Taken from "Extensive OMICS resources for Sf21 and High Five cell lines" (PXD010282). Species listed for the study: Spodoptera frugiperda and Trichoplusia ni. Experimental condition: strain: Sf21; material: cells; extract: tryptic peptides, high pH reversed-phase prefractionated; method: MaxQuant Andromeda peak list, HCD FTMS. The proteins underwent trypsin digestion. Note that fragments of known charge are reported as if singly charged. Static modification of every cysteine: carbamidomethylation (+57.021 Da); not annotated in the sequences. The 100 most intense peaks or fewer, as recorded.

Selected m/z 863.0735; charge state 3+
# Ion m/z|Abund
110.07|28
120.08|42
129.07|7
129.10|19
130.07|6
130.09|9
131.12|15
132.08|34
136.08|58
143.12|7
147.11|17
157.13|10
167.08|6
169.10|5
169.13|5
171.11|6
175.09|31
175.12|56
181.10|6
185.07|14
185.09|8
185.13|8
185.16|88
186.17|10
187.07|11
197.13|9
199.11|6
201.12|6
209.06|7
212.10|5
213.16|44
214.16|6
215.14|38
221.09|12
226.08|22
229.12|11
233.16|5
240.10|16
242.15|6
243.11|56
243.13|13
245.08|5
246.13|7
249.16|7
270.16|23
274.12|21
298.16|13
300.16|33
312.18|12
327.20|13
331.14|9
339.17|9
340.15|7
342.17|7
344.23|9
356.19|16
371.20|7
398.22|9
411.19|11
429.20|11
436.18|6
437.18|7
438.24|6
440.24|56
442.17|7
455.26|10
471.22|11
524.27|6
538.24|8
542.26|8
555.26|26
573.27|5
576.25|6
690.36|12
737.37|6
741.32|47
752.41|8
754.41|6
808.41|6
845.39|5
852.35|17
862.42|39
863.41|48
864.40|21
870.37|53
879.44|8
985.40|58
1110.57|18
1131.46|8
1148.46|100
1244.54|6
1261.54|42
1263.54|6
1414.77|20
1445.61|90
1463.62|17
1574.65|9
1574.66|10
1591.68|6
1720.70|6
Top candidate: LVNQLDALEQW[Oxidation]LYDEGEDQHR, 90%
Mods: oxidation on W11
Elemental formula: C112H167N31O40
Error: +0.0 ppm
Explained intensity: 61%
Cleavages seen: 16 of 20
Neutral mass: 2586.199 Da
Order not fixed by the main ion series: L1-V2, L5-A7, G16-E17
Peak assignments: 175.12: y1, 312.18: y2, 440.24: y3, 555.26: y4, 741.32: y6, 870.37: y7, 985.40: y8, 1148.46: y9, 1261.54: y10, 1463.62: y11, 1591.68: y12, 1720.70: y13, 213.16: b2, 327.20: b3, 455.26: b4, 754.41: b7, 538.24: y4-NH3, 852.35: y7-H2O, 1445.61: y11-H2O, 1574.65: y12-NH3, 438.24: b4-NH3, 185.16: a2, 157.13: internal AL-CO, 185.13: internal AL, 187.07: internal DA, 201.12: internal LD-CO, 215.14: internal LE-CO, 229.12: internal LD, 242.15: internal QL, 243.11: internal NQ, 243.13: internal LE, 245.08: internal DE, 300.16: internal LDA, 331.14: internal QW[Oxidation], 356.19: internal NQL, 429.20: internal DALE, 471.22: internal NQLD, 573.27: internal LEQW[Oxidation], 110.07: immonium H, 136.08: immonium Y, 186.17: a2 iso1, 214.16: b2 iso1